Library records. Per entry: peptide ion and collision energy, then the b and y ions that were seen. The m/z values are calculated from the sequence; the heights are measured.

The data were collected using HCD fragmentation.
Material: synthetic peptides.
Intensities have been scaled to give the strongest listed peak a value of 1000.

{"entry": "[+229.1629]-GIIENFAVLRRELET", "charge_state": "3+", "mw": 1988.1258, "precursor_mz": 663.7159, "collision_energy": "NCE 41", "msms": {"120.066": [150, "y1"],"249.108": [20, "y2"],"287.192": [170, "b1"],"400.276": [620, "b2"],"513.360": [760, "b3"],"543.817": [30, "y9^2"],"617.351": [20, "y10^2"],"642.402": [710, "b4"],"647.336": [100, "y5"],"671.906": [50, "b10^2"],"674.373": [160, "y11^2"],"738.894": [30, "y12^2"],"756.445": [1000, "b5"],"795.436": [60, "y13^2"],"851.978": [20, "y14^2"],"903.514": [130, "b6"],"916.521": [250, "y7"],"974.551": [140, "b7"],"1073.619": [40, "b8"],"1186.703": [20, "b9"]}}

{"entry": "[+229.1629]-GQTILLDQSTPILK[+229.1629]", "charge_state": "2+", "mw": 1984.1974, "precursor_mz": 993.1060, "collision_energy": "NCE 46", "msms": {"287.192": [310, "b1"],"376.276": [470, "y1"],"415.250": [600, "b2"],"489.360": [300, "y2"],"516.298": [1000, "b3"],"629.382": [700, "b4"],"699.497": [260, "y4"],"742.466": [440, "b5"],"800.544": [20, "y5"],"855.550": [90, "b6"],"887.576": [10, "y6"],"970.577": [210, "b7"],"1098.636": [30, "b8"],"1185.668": [20, "b9"]}}

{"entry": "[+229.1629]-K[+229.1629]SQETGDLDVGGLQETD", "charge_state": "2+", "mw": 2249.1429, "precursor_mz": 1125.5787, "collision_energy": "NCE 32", "msms": {"134.045": [30, "y1"],"235.092": [60, "y2"],"364.135": [20, "y3"],"492.194": [80, "y4"],"587.428": [100, "b1"],"605.278": [10, "y5"],"659.374": [90, "b8^2"],"674.460": [30, "b2"],"716.888": [1000, "b9^2"],"719.321": [40, "y7"],"766.422": [290, "b10^2"],"794.933": [220, "b11^2"],"802.519": [50, "b3"],"818.389": [50, "y8"],"823.443": [710, "b12^2"],"879.986": [360, "b13^2"],"931.561": [90, "b4"],"944.015": [380, "b14^2"],"1008.536": [300, "b15^2"],"1032.609": [50, "b5"],"1046.500": [20, "y10"],"1059.060": [80, "b16^2"],"1089.630": [20, "b6"],"1204.657": [210, "b7"],"1317.741": [60, "b8"],"1432.768": [210, "b9"],"1531.837": [90, "b10"],"1588.858": [30, "b11"],"1645.880": [40, "b12"],"1758.964": [30, "b13"]}}

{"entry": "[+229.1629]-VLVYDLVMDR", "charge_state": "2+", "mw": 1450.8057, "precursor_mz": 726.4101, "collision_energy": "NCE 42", "msms": {"175.119": [1000, "y1"],"290.146": [50, "y2"],"329.239": [540, "b1"],"421.186": [70, "y3"],"442.323": [480, "b2"],"520.255": [50, "y4"],"541.391": [280, "b3"],"633.339": [660, "y5"],"704.454": [80, "b4"],"819.481": [600, "b5"],"911.429": [80, "y7"],"932.565": [170, "b6"],"1010.498": [100, "y8"],"1123.582": [140, "y9"]}}

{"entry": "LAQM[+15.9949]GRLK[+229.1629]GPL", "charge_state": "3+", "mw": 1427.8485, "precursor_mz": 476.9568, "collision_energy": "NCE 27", "msms": {"132.102": [30, "y1"],"185.128": [190, "b2"],"229.155": [40, "y2"],"286.176": [50, "y3"],"313.187": [40, "b3"],"337.176": [10, "b6^2"],"456.813": [20, "y6^2"],"460.222": [20, "b4"],"485.324": [270, "y7^2"],"558.842": [450, "y8^2"],"572.347": [50, "b8^2"],"600.858": [50, "b9^2"],"622.871": [1000, "y9^2"],"643.434": [20, "y4"],"658.390": [830, "y10^2"]}}

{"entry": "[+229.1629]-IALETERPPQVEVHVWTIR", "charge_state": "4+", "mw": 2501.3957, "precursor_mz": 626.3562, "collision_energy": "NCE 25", "msms": {"175.119": [110, "y1"],"288.203": [20, "y2"],"337.703": [40, "y5^2"],"343.254": [30, "b1"],"389.251": [100, "y3"],"406.232": [450, "y6^2"],"414.291": [30, "b2"],"455.767": [640, "y7^2"],"487.605": [30, "y12^3"],"520.288": [40, "y8^2"],"521.808": [170, "b7^2"],"527.375": [40, "b3"],"539.639": [60, "y13^3"],"569.822": [20, "y9^2"],"575.330": [640, "y4"],"582.653": [10, "y14^3"],"610.342": [1000, "b14^3"],"616.336": [250, "y15^3"],"643.365": [500, "b15^3"],"656.418": [140, "b4"],"674.398": [540, "y5"],"682.378": [20, "y11^2"],"682.890": [230, "b10^2"],"697.044": [20, "y17^3"],"705.391": [50, "b16^3"],"720.724": [30, "y18^3"],"730.904": [140, "y12^2"],"732.425": [170, "b11^2"],"739.074": [50, "b17^3"],"757.466": [10, "b5"],"776.769": [10, "b18^3"],"796.946": [910, "b12^2"],"811.457": [190, "y6"],"846.480": [610, "b13^2"],"873.476": [10, "y14^2"],"886.508": [20, "b6"],"910.526": [50, "y7"],"915.010": [70, "b14^2"],"924.000": [30, "y15^2"],"1039.568": [20, "y8"],"1080.582": [10, "y18^2"]}}

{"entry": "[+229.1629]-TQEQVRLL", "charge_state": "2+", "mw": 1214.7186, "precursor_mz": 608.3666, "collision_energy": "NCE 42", "msms": {"132.102": [70, "y1"],"245.186": [140, "y2"],"331.218": [330, "b1"],"401.287": [150, "y3"],"459.276": [570, "b2"],"486.277": [570, "b6^2"],"500.355": [100, "y4"],"542.819": [50, "b7^2"],"588.319": [840, "b3"],"628.414": [340, "y5"],"716.378": [1000, "b4"],"757.457": [120, "y6"],"815.446": [320, "b5"],"885.515": [230, "y7"]}}

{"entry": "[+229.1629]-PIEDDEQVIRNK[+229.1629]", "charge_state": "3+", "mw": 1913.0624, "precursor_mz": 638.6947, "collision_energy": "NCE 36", "msms": {"323.714": [30, "y3^2"],"376.276": [320, "y1"],"380.256": [40, "y4^2"],"429.790": [30, "y5^2"],"440.307": [180, "b2"],"490.319": [350, "y2"],"493.819": [400, "y6^2"],"558.340": [1000, "y7^2"],"569.350": [210, "b3"],"615.854": [560, "y8^2"],"646.420": [60, "y3"],"673.367": [200, "y9^2"],"684.377": [340, "b4"],"712.883": [90, "b10^2"],"737.889": [200, "y10^2"],"759.504": [40, "y4"],"769.904": [50, "b11^2"],"794.431": [140, "y11^2"],"799.404": [720, "b5"],"858.572": [30, "y5"],"928.446": [340, "b6"],"986.631": [30, "y6"],"1056.505": [350, "b7"],"1115.673": [50, "y7"],"1155.573": [120, "b8"],"1230.700": [30, "y8"],"1268.657": [50, "b9"],"1345.727": [50, "y9"],"1474.770": [60, "y10"],"1587.854": [30, "y11"]}}

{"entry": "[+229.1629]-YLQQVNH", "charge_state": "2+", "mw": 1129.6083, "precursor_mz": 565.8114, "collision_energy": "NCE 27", "msms": {"156.077": [1000, "y1"],"270.120": [690, "y2"],"369.188": [120, "y3"],"393.234": [80, "b1"],"506.318": [90, "b2"],"634.376": [250, "b3"],"762.435": [530, "b4"],"861.503": [640, "b5"],"975.546": [730, "b6"]}}